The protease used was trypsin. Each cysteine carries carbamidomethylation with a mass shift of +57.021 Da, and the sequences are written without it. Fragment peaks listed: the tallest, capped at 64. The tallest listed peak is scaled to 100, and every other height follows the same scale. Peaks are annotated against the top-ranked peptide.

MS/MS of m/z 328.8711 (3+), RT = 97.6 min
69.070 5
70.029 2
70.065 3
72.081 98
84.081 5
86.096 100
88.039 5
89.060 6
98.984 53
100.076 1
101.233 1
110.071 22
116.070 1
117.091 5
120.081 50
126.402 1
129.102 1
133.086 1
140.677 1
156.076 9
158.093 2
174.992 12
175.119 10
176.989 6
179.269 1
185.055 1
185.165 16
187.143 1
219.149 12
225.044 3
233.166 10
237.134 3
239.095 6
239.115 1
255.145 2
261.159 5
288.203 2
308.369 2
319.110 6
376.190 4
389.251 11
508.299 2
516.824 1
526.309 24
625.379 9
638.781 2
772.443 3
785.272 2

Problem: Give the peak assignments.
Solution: 72.081 = immonium V, 86.096 = immonium L/I, 110.071 = immonium H, 120.081 = immonium F, 158.093 = y1-NH3, 175.119 = y1, 185.165 = a2, 233.166 = internal IF-CO, 237.134 = internal VH, 239.115 = internal HT, 255.145 = y4-NH3++, 261.159 = internal IF, 288.203 = y2, 389.251 = y3, 508.299 = y4-H2O, 526.309 = y4, 625.379 = y5, 772.443 = y6

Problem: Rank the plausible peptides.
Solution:
#1 VIFVHTLR: 99%

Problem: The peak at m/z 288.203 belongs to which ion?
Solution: That's y2 at m/z 288.203, in other words the last 2 residues (LR), charge 1+.

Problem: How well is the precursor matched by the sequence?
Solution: Taking 328.8712 as the calculated m/z, the error equals -0.2 ppm.

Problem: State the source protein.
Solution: Dipeptide ABC transporter permease DppB (dppB, A0A1Q2TS62, Helicobacter pylori), residues 246 to 253 (not unique: other genes encoding it, 16).